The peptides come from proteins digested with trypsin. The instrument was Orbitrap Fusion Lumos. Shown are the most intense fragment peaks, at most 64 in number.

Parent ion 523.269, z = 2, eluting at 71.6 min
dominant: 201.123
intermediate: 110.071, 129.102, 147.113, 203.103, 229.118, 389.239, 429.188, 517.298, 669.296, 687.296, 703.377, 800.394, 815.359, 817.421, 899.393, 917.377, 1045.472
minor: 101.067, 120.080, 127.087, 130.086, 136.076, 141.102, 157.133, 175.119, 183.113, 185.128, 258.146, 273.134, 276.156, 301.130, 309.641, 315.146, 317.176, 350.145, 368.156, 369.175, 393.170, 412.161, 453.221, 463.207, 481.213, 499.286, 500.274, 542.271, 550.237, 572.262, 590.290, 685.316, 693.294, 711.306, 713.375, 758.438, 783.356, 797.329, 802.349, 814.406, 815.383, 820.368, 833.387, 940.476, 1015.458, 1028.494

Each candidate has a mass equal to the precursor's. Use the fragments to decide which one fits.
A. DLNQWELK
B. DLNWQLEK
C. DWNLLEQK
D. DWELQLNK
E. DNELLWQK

The peptide is DLNWQLEK (B).

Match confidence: 99%
Interpreted peaks: {"129.102": "y1-H2O", "130.086": "y1-NH3", "147.113": "y1", "201.123": "a2", "229.118": "b2", "258.146": "y2-H2O", "273.134": "int(NW-CO)", "276.156": "y2", "301.130": "int(NW)", "315.146": "int(WQ)", "389.239": "y3", "429.188": "int(NWQ)", "499.286": "y4-H2O", "500.274": "y4-NH3", "517.298": "y4", "542.271": "int(LNWQ)", "703.377": "y5", "800.394": "y6-NH3", "817.421": "y6"}